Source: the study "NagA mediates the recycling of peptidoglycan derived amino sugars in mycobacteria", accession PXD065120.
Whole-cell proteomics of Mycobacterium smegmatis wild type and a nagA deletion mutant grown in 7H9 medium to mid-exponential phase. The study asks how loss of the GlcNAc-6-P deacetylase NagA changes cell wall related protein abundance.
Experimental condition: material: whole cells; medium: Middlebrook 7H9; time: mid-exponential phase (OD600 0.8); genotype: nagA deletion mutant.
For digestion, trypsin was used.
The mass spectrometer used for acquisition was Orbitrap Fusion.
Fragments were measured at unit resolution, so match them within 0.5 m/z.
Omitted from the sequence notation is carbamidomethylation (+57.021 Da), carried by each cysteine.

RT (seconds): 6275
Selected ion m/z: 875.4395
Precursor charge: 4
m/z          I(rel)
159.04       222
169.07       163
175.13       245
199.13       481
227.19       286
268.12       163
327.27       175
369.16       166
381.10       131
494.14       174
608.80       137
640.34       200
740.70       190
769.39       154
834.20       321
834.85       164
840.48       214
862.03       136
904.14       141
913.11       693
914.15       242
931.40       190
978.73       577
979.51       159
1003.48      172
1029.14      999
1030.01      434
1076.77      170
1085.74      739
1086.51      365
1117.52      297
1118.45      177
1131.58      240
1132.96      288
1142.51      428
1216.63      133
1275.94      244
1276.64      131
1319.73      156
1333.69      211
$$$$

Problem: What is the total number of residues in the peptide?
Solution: Residue count: 32.

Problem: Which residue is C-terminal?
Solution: That is arginine (R).

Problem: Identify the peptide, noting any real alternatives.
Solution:
  LIASENYASPAVLLTMGTWFSDKYAEGTIGHR (confident)

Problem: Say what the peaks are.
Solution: 159.04 -> W immonium, 175.13 -> y1+, 199.13 -> a2+, 227.19 -> b2+, 369.16 -> y3+, 640.34 -> y6+, 769.39 -> y7+, 834.20 -> y14++, 840.48 -> y8+, 913.11 -> y16++, 931.40 -> b9-H2O+, 978.73 -> y17++, 1003.48 -> y9+, 1029.14 -> y18++, 1076.77 -> y19-H2O++, 1085.74 -> y19++, 1117.52 -> b11+, 1118.45 -> b11+ isotope, 1131.58 -> y10+, 1142.51 -> y20++, 1216.63 -> b12+, 1275.94 -> y23++, 1333.69 -> y12+

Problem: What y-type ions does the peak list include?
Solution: y1, y3, y6, y7, y8, y9, y10, y12, y14, y16, y17, y18, y19, y20 and y23.

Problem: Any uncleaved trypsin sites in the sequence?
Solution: 1 altogether: after K23.